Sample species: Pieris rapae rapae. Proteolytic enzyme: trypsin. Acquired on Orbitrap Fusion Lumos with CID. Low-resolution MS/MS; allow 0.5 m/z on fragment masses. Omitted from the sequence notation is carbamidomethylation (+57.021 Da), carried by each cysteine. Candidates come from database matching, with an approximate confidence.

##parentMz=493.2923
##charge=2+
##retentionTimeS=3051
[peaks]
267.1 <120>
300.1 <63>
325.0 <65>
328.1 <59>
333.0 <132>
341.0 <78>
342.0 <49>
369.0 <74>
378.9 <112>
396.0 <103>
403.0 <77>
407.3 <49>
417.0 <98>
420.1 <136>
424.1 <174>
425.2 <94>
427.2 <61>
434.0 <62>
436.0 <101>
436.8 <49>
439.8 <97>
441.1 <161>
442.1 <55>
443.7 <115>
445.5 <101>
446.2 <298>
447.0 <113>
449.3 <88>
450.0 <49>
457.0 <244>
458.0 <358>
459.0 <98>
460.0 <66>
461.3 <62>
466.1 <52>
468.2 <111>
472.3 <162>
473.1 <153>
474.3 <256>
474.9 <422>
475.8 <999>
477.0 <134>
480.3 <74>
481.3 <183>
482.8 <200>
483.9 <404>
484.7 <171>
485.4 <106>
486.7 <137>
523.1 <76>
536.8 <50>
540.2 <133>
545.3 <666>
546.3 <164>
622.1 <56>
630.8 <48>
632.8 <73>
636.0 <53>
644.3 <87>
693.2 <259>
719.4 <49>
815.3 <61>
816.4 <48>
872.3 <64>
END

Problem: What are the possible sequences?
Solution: LGGNVVITGR
Assignment confidence: confident

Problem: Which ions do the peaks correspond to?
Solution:
545.3 → y5
483.9 → precursor-H2O 2+
446.2 → y4
424.1 → b5-NH3
546.3 → y5 iso1
441.1 → b5
540.2 → b6
333.0 → y3
447.0 → y4 iso1
644.3 → y6
523.1 → b6-NH3
325.0 → b4-NH3
872.3 → y9
815.3 → y8
442.1 → b5 iso1

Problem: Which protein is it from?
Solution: Ketoreductase domain-containing protein (PMACD_LOCUS1568, A0A821MBT3, Pieris macdunnoughi), residues 27 to 36.

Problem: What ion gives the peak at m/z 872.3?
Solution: m/z 872.3 is identified as y9, representing the last 9 residues (GGNVVITGR), charge 1+.

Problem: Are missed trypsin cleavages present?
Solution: Count: 0.